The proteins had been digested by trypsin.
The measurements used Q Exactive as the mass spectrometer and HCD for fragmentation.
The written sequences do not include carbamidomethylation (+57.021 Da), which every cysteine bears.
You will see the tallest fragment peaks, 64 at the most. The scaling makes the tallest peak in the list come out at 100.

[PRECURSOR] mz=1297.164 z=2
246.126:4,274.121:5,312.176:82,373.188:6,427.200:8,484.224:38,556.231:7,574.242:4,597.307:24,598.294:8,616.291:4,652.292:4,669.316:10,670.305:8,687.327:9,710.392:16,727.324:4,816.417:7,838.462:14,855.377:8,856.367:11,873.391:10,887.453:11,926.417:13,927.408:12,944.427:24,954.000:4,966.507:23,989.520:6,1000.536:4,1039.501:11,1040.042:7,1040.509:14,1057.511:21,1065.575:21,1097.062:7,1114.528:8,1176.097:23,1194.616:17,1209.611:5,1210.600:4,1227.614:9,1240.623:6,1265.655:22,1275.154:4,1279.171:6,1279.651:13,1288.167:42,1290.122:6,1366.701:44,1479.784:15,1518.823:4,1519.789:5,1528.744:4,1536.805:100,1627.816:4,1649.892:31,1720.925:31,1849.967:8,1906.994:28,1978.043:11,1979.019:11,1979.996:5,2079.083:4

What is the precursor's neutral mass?
Multiplying (m/z − 1.00728) by 2 gives a neutral mass of 2592.313 Da.

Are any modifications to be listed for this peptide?
No reportable modification.

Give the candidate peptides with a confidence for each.
IEGTNTAGEAIGLTAEVQQLLGDHR (very strong)

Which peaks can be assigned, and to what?
312.18 is y2 | 427.20 is y3 | 484.22 is y4 | 597.31 is y5 | 710.39 is y6 | 966.51 is y8 | 1065.58 is y9 | 1194.62 is y10 | 1265.66 is y11 | 1366.70 is y12 | 1479.78 is y13 | 1536.81 is y14 | 1649.89 is y15 | 1720.93 is y16 | 1849.97 is y17 | 1906.99 is y18 | 954.00 is y18^2 | 1978.04 is y19 | 989.52 is y19^2 | 2079.08 is y20 | 1040.04 is y20^2 | 1097.06 is y21^2 | 1176.10 is y23^2 | 1240.62 is y24^2 | 616.29 is b6 | 687.33 is b7 | 873.39 is b9 | 944.43 is b10 | 1057.51 is b11 | 1114.53 is b12 | 1227.61 is b13 | 1528.74 is b16 | 1627.82 is b17 | 1519.79 is y14-NH3 | 669.32 is b7-H2O | 670.31 is b7-NH3 | 727.32 is b8-NH3 | 855.38 is b9-H2O | 856.37 is b9-NH3 | 926.42 is b10-H2O | 927.41 is b10-NH3 | 1039.50 is b11-H2O | 1209.61 is b13-H2O | 1210.60 is b13-NH3 | 1980.00 is b20-NH3 | 1040.51 is b11-H2O iso1